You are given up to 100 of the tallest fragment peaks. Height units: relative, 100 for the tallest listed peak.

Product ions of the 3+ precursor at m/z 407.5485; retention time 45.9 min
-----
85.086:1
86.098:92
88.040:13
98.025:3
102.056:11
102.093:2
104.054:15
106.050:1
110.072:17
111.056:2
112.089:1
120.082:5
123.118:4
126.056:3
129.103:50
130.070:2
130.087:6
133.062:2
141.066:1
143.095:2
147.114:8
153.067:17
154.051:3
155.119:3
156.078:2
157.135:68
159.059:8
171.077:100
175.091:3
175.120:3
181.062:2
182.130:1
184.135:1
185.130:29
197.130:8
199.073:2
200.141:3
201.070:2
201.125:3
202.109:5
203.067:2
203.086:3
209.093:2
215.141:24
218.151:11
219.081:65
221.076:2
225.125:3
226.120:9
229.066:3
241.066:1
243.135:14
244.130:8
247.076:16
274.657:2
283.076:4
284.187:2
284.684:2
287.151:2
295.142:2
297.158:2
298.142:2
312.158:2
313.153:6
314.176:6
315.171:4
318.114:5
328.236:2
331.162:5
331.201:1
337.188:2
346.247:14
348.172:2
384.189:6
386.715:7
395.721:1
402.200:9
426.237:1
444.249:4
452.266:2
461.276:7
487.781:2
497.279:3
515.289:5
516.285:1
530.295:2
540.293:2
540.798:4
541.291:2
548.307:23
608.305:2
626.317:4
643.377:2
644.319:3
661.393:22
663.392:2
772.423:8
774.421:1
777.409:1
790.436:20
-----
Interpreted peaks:
L/I immonium 86.098
a1+ 88.040
E immonium 102.056
M immonium 104.054
y1-H2O+ 129.103
y1-NH3+ 130.087
y1+ 147.114
internal AL-CO 157.135
internal MA-CO 175.091
internal AL 185.130
y2-H2O+ 200.141
y2-NH3+ 201.125
internal SD 203.067
internal MA 203.086
internal LE-CO 215.141
y2+ 218.151
a2+ 219.081
internal LE-H2O 225.125
b2-H2O+ 229.066
internal LE 243.135
internal DK 244.130
b2+ 247.076
y5++ 274.657
internal SDK-H2O 313.153
internal ALE 314.176
internal DKA 315.171
b3+ 318.114
y3-H2O+ 328.236
internal SDK 331.162
y6++ 331.201
y3+ 346.247
y7-H2O++ 386.715
y7++ 395.721
internal SDKA 402.200
y4-NH3+ 444.249
y8++ 452.266
y4+ 461.276
y9++ 487.781
y5-H2O+ 530.295
y5+ 548.307
y6-H2O+ 643.377
y6+ 661.393
y7-H2O+ 772.423
y7+ 790.436
Match: DMALELSDKAK - 0.99
Chemical formula: C51H89N13O19S; Mass error: +9.7 ppm; Bonds covered: 9 of 10; Protein match: ATP-dependent Clp protease ATP-binding subunit ClpC1 (clpC1, A0R574); Position in protein: 746-756; Taxon: Mycolicibacterium smegmatis; Observed mass: 1219.624 Da; Residues the ladder does not order: D1-M2

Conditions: Sample: Mycolicibacterium smegmatis MC2 155. Conditions of this sample: strain: MC2155; treatment: anti-FLAG co-immunoprecipitation. The protein sample was treated with trypsin for digestion. The spectra were recorded on Q Exactive.